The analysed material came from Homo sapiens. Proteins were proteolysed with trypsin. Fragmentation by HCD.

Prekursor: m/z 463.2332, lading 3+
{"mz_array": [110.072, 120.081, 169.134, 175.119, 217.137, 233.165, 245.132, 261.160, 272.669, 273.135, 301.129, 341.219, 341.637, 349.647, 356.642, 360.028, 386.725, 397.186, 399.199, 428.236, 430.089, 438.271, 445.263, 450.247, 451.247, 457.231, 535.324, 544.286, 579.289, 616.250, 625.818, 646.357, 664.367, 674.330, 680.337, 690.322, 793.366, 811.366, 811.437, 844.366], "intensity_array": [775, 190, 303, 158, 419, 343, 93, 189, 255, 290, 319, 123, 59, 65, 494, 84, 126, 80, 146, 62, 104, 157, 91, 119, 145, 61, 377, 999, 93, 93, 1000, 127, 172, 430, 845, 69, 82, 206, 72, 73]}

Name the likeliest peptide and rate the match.
HYWEVEVGGRR
Est. probability: 0.99
Alternative assignments: none found

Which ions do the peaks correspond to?
y10 2+ at 625.82; y9 2+ at 544.29; Imm-H at 110.07; b2 at 301.13; a2 at 273.14; y5 2+ at 272.67; y1 at 175.12; y8 2+ at 451.25; y7 2+ at 386.73; b4 at 616.25; y4 at 445.26; b6 at 844.37; y4-NH3 at 428.24; parent-H2O 3+ at 457.23

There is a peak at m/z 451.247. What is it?
m/z 451.247 corresponds to y8 2+, i.e. the last 8 residues (EVEVGGRR), charge 2+.